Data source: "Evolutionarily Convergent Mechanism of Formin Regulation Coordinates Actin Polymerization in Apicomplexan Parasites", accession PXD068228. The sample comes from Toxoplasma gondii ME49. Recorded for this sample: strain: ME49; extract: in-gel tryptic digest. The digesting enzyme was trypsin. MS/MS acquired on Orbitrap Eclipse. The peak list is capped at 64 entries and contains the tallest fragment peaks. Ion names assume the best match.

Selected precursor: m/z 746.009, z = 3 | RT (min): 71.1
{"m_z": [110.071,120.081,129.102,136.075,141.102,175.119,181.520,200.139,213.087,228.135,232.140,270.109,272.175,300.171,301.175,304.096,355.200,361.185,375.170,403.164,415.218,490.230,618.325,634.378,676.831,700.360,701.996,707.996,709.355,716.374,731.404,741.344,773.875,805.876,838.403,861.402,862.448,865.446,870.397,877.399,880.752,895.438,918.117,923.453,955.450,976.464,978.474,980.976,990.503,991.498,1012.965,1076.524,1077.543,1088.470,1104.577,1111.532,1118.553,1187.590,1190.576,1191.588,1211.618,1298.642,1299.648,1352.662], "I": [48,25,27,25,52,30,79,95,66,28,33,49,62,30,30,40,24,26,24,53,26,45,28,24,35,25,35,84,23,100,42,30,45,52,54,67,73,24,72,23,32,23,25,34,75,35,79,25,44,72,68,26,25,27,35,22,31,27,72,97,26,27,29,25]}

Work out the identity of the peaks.
175.119 y1 | 232.140 y2 | 361.185 y3 | 490.230 y4 | 618.325 y5 | 731.404 y6 | 862.448 y7 | 991.498 y8 | 1104.577 y9 | 1352.662 y11 | 676.831 y11^2+ | 741.344 y12^2+ | 805.876 y13^2+ | 870.397 y14^2+ | 955.450 y16^2+ | 1012.965 y17^2+ | 707.996 y18^3+ | 709.355 y12-CH4SO^2+ | 773.875 y13-CH4SO^2+ | 838.403 y14-CH4SO^2+ | 861.402 y14-H2O^2+ | 923.453 y16-CH4SO^2+ | 270.109 int. GPD

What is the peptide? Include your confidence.
1. GGPDGLEEETM(ox)LEMLKEEGR (99%)